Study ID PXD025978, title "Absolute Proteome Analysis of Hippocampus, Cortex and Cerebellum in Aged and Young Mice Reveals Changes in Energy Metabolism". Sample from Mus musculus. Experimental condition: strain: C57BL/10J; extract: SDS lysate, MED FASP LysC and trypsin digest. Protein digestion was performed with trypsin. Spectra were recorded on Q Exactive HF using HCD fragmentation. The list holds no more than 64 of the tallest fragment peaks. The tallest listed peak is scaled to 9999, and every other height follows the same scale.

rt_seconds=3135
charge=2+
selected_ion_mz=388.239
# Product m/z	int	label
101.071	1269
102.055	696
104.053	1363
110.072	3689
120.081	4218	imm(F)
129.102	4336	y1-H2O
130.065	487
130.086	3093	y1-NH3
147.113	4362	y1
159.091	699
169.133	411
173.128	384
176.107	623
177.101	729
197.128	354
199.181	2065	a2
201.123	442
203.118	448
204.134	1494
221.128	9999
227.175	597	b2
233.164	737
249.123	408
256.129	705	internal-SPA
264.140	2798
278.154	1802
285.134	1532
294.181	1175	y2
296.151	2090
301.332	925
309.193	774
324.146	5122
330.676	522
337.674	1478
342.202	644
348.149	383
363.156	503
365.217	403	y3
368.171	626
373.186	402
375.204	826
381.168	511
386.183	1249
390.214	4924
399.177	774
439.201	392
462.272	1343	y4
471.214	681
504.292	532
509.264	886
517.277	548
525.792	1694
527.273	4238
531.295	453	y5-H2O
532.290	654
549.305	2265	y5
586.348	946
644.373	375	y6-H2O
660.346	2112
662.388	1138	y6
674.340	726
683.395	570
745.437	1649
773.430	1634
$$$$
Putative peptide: ILSPAFK [high]
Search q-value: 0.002
Termini: one end was not made by the enzyme
Order not shown by the fragments: none